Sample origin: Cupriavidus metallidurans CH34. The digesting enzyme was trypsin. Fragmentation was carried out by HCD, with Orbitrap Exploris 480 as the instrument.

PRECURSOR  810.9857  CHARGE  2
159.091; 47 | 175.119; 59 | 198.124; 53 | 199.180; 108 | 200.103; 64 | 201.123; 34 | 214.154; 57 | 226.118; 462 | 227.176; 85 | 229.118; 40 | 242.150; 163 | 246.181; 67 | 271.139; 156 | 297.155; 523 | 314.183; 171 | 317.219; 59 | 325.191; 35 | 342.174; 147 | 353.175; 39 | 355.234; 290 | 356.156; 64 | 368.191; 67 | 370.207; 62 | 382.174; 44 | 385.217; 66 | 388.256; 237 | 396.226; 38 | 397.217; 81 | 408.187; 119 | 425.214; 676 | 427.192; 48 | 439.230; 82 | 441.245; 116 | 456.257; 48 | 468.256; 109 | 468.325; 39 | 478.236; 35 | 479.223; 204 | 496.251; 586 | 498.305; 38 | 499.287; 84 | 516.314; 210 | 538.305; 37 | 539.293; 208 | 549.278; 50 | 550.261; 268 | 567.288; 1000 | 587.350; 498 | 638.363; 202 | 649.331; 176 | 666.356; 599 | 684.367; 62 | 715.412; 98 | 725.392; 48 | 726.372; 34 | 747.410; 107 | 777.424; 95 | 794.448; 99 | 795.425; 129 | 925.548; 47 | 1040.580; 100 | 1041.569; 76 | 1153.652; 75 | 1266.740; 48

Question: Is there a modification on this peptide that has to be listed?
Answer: No modifications to list.

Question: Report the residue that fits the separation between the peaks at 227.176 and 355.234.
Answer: Difference 128.058, in line with glutamine (Q) (residue mass 128.059).

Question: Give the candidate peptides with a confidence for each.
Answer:
1. ILQLLDLPQAQAAVK, very strong

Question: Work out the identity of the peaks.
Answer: 199.18 a2; 227.18 b2; 242.15 internal AAV; 246.18 y2; 271.14 internal AQA; 297.16 internal PQA; 317.22 y3; 355.23 b3; 370.21 internal QAAV; 388.26 y4; 425.21 internal PQAQ; 496.25 internal PQAQA; 499.29 y5-NH3; 516.31 y5; 567.29 internal PQAQAA; 587.35 y6; 715.41 y7; 925.55 y9; 1040.58 y10; 1153.65 y11; 1266.74 y12